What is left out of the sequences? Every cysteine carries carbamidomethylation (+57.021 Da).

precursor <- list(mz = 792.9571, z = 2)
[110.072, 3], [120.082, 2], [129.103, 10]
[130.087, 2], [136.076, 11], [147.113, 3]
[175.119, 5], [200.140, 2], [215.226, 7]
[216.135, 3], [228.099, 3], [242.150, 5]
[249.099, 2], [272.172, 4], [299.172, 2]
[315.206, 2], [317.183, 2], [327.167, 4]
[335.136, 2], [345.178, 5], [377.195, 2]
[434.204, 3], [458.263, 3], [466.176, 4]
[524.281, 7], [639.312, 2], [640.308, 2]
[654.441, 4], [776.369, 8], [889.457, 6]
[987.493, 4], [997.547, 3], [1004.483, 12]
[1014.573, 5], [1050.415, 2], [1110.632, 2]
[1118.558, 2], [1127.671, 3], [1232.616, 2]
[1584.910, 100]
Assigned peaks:
mz,ion
1584.910,precursor
345.178,b4
175.119,y1
1014.573,y9
327.167,b4-18
654.441,y5
272.172,y2
458.263,b5
228.099,b3-18
997.547,y9-17
1127.671,y10
317.183,a4
1110.632,y10-17
ID: ASSVIISGTDIIRPR
Confidence: probable
Modifications: none; Molecular formula: C68H121N21O22; Calculated monoisotopic mass: 1583.8995 Da; Mass error: +0.1 ppm; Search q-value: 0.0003; Protein match: Fumarylacetoacetase (LOC100826040, I1HYC8); Measured neutral mass: 1583.900 Da

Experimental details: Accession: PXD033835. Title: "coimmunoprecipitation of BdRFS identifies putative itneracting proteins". Taxon: Brachypodium distachyon. Experimental condition: material: leaf; health: healthy; extract: co-immunoprecipitation eluate, in-gel trypsin digest. Cleavage enzyme: trypsin. Data were collected on Q Exactive HF. Charge deconvolution was applied to those fragments whose charge was readable.